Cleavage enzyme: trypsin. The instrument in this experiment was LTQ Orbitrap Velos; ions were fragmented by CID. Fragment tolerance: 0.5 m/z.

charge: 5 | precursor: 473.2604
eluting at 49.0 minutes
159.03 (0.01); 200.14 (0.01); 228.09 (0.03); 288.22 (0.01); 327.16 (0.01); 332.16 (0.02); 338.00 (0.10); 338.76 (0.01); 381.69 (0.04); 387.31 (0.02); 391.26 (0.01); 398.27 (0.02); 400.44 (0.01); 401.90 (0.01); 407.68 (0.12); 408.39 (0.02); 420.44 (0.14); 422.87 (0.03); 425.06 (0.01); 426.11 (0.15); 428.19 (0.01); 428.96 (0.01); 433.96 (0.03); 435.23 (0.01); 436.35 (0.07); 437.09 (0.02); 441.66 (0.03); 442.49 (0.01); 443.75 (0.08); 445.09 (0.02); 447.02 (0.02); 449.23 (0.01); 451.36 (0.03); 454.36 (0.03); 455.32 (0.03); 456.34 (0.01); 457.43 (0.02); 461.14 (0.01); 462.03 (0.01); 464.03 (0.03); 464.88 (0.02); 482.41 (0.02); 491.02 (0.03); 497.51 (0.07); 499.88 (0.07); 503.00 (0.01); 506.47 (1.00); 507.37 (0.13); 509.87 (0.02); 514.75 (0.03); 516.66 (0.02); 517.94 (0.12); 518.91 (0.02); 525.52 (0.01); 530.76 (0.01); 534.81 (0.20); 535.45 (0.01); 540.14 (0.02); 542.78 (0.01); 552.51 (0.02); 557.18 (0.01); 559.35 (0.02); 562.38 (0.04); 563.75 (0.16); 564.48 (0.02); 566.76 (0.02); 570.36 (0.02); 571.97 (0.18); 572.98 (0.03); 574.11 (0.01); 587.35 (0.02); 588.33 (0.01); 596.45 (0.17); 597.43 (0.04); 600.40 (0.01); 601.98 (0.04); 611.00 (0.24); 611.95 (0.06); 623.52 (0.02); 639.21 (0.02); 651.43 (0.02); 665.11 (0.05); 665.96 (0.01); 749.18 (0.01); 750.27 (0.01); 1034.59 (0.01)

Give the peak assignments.
506.47 -> y8^2 | 571.97 -> y9^2 +M | 665.11 -> y10^2 +W | 228.09 -> b2 +VQ | 433.96 -> b9^2 | 517.94 -> b11^2 +PA | 611.00 -> b12^2 +W | 596.45 -> b17-18^3

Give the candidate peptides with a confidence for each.
VQVDKPAGAPAWMPDKIWKPK
Est. probability: 0.99

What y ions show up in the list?
y8, y9 and y10.

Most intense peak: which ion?
m/z 506.47, ion y8^2, the last 8 residues (PDKIWKPK), charge 2+.